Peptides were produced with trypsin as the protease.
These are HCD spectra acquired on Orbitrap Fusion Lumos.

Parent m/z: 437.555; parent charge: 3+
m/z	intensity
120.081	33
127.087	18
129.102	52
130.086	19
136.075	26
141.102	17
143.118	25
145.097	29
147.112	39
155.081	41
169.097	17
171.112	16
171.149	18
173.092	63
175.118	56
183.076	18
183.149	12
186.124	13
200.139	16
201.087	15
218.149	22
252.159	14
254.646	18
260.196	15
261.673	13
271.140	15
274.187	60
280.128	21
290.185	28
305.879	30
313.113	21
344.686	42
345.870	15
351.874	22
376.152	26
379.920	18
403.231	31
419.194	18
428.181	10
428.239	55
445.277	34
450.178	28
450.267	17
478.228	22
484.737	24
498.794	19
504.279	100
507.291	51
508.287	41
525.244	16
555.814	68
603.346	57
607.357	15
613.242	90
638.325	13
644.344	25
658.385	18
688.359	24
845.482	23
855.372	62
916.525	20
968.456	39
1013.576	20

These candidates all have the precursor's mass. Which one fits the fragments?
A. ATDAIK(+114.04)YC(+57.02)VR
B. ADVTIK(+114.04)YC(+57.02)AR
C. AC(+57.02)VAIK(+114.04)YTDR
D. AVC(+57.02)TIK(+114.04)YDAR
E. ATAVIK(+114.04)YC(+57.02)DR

E, namely ATAVIK(+114.04)YC(+57.02)DR.

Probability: 0.99
Peaks accounted for: 175.118 y1 +R; 450.178 y3 +C(+57.02)D; 613.242 y4 +Y; 855.372 y5 +K(+114.04); 968.456 y6 +I; 484.737 y6^2; 173.092 b2 +AT; 419.194 y5-H2O^2; 155.081 b2-H2O; 145.097 a2; 136.075 immonium Y